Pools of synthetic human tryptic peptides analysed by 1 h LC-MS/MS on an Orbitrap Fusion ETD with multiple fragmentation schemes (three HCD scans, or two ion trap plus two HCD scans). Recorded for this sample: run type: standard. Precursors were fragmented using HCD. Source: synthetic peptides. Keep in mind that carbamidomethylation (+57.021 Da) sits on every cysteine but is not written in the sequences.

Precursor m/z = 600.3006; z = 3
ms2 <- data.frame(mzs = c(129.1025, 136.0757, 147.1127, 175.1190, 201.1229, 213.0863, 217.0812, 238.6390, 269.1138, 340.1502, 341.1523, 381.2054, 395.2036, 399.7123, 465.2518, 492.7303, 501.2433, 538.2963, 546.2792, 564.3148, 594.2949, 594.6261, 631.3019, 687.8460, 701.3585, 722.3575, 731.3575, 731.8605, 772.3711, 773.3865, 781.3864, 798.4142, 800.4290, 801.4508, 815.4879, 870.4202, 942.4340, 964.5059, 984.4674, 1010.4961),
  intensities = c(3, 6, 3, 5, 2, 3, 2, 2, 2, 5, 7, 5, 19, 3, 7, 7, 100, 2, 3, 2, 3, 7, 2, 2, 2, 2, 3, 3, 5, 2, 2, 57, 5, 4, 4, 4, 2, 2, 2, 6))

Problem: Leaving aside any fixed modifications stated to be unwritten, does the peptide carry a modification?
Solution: No.

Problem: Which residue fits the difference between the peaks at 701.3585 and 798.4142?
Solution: They sit 97.0557 apart, and that matches proline (P) (residue mass 97.0528).

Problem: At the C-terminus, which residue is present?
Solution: Arginine [R].

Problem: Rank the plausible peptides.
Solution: RYRSPEPDPYLSYR, 99%

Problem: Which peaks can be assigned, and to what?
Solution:
136.08,Imm-Y
175.12,y1
201.12,internal LS
213.09,internal PD
238.64,b3^2
395.20,b6^2
399.71,y6^2
492.73,b8-17^2
501.24,b8^2
538.30,y4
546.28,b4-17
594.29,precursor-18^3
594.63,precursor-17^3
631.30,b10^2
687.85,b11^2
701.36,y5
722.36,b12-18^2
731.36,b12^2
731.86,y12-17^2
772.37,b6-17
781.39,y6-17
798.41,y6
984.47,b8-17
1010.50,y8

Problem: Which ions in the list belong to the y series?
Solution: y1, y4, y5, y6 and y8.

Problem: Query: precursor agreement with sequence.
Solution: Calc. m/z 600.3006, error +0.1 ppm.

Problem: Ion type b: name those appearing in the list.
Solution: b3, b6, b8, b10, b11 and b12.

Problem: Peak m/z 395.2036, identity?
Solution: m/z 395.2036 represents b6^2, namely the first 6 residues (RYRSPE), charge 2+.